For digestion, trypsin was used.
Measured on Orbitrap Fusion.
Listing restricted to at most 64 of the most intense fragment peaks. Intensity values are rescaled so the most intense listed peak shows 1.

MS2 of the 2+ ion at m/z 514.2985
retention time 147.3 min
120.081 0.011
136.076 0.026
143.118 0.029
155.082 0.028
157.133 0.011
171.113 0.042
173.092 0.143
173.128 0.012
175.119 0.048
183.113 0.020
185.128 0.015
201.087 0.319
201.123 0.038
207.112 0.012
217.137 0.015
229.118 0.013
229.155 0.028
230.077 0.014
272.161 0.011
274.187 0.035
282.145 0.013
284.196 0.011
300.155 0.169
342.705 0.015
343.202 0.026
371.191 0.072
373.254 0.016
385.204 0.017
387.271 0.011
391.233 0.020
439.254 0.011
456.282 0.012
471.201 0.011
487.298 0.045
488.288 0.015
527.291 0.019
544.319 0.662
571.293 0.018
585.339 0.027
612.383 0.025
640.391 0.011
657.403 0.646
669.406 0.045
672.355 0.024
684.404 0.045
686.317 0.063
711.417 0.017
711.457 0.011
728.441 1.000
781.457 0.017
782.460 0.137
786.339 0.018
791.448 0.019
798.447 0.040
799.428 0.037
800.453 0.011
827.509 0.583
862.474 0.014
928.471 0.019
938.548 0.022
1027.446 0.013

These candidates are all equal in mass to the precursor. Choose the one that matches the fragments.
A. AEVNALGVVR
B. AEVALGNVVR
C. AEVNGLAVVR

It's B: AEVALGNVVR. Matched b and y ions per candidate: 7 for A, 11 for B and 7 for C.

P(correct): 0.99
Explained peaks: 143.118 [int(VA-CO)], 157.133 [int(AL-CO)], 171.113 [int(VA)], 173.092 [a2], 175.119 [y1], 185.128 [int(AL)], 201.087 [b2], 201.123 [int(EV-CO)], 229.118 [int(EV)], 272.161 [a3], 274.187 [y2], 282.145 [b3-H2O], 284.196 [int(VAL)], 300.155 [b3], 371.191 [b4], 373.254 [y3], 487.298 [y4], 527.291 [y5-NH3], 544.319 [y5], 657.403 [y6], 711.417 [y7-NH3], 728.441 [y7], 827.509 [y8], 938.548 [y9-H2O]